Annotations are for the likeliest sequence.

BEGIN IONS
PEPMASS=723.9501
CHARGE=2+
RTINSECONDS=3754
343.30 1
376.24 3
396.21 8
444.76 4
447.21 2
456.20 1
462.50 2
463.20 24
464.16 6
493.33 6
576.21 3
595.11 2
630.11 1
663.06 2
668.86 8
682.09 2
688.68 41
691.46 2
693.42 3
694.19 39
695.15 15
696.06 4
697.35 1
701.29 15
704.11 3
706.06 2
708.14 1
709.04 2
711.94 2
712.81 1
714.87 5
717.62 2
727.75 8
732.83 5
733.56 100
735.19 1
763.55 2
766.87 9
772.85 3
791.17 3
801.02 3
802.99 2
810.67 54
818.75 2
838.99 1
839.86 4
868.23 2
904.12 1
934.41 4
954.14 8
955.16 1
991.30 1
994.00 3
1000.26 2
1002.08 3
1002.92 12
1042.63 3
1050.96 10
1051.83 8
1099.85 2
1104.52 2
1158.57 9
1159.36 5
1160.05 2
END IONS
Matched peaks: y1+ at 376.24, y3+ at 576.21
ID: [TMT6plex]-ILSSLQEAK[TMT6plex] (strong, 90%)
Molecular formula: C59[13C]8H117N13[15N]2O19; Mass error: -0.2 ppm; Intensity explained: 1%; Bond coverage: 2 of 8; Protein: Chondroitin sulfate synthase 3 (Chsy3, Q5DTK1); Residues: 605-613; Order not shown by the fragments: I1-Q6, E7-A8

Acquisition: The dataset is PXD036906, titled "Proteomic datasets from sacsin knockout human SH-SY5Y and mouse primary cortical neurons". Sample organism: Mus musculus. Proteins were proteolysed with trypsin. Precursor fragmentation: CID. MS2 resolution: low (0.5 m/z tolerance).